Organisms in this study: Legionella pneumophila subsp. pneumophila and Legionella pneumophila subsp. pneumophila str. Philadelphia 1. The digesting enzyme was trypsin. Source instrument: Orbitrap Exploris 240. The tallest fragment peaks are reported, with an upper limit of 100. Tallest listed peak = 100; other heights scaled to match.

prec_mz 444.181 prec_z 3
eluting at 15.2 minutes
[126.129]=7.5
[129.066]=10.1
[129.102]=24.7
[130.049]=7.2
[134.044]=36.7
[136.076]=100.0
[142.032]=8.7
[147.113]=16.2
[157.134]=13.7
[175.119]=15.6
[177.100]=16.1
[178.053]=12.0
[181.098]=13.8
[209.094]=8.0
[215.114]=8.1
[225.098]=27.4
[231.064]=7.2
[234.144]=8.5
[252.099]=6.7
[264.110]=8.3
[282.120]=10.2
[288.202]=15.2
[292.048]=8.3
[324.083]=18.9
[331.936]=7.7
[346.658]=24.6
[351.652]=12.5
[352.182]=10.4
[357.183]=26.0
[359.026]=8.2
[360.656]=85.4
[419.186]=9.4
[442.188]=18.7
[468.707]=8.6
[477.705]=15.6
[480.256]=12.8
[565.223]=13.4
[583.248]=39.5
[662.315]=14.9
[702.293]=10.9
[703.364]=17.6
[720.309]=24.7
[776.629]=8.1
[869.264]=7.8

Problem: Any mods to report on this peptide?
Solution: No, none.

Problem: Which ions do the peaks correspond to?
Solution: [(134.044, "y1"), (225.098, "b2"), (282.120, "b3"), (583.248, "b6"), (720.309, "b7"), (360.656, "b7++"), (442.188, "b8++"), (477.705, "b9++"), (231.064, "y2-NH3"), (264.110, "b3-H2O"), (702.293, "b7-H2O"), (351.652, "b7-H2O++"), (468.707, "b9-H2O++"), (136.076, "imm. Y")]

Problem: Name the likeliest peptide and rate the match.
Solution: HSGVSDHYAEND
Confidence: 99%
Alternative assignments: none in contention

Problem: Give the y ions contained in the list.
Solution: y1.

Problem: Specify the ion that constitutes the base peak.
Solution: Ion imm. Y is the peak at m/z 136.076: the immonium ion of tyrosine.